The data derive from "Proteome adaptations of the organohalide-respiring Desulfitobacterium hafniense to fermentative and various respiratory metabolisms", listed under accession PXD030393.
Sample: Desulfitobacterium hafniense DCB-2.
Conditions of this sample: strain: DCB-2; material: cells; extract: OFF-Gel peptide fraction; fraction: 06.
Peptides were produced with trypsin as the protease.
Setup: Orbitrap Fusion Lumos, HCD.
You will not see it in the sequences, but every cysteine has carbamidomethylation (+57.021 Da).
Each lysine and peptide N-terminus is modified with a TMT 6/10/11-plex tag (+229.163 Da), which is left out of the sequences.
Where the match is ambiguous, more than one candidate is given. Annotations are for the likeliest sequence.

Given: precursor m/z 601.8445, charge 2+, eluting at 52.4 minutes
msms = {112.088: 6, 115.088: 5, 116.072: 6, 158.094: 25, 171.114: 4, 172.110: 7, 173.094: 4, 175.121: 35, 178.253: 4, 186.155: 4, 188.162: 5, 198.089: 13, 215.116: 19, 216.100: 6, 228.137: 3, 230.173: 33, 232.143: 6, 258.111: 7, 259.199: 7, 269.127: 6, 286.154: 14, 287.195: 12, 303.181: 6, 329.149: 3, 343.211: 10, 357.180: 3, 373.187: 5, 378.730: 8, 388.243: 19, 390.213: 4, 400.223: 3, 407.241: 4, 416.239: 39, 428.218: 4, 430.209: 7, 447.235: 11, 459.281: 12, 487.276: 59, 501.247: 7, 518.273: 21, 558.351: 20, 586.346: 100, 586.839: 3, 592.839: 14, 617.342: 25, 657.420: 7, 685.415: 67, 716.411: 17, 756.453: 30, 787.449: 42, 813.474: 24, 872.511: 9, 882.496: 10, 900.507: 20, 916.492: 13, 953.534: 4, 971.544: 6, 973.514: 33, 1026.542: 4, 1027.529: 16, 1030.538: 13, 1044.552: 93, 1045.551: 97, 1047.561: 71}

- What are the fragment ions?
  imm R-NH3 at 112.088, y1-NH3 at 158.094, internal AV at 171.114, y1 at 175.121, internal AGS-H2O at 198.089, y2-NH3 at 215.116, internal AGS at 216.100, internal VAG at 228.137, whole tag at 230.173, y2 at 232.143, a1 at 259.199, y3-NH3 at 286.154, b1 at 287.195, y3 at 303.181, y4-NH3 at 373.187, a2 at 388.243, y4 at 390.213, b2 at 416.239, y5-NH3 at 430.209, y5 at 447.235, a3 at 459.281, b3 at 487.276, y6-NH3 at 501.247, y6 at 518.273, a4 at 558.351, b4 at 586.346, precursor-H2O 2+ at 592.839, y7 at 617.342, a5 at 657.420, b5 at 685.415, y8 at 716.411, b6 at 756.453, y9 at 787.449, b7 at 813.474, a8 at 872.511, b8-H2O at 882.496, b8 at 900.507, y10 at 916.492, b9-H2O at 953.534, b9 at 971.544

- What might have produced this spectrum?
  GEAVVAGSAGR [near certain, 99%]

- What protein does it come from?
  Copper ion binding protein (Dhaf_3726, B8FRI2), residues 39 to 49.

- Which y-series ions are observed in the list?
  y1, y2, y3, y4, y5, y6, y7, y8, y9 and y10.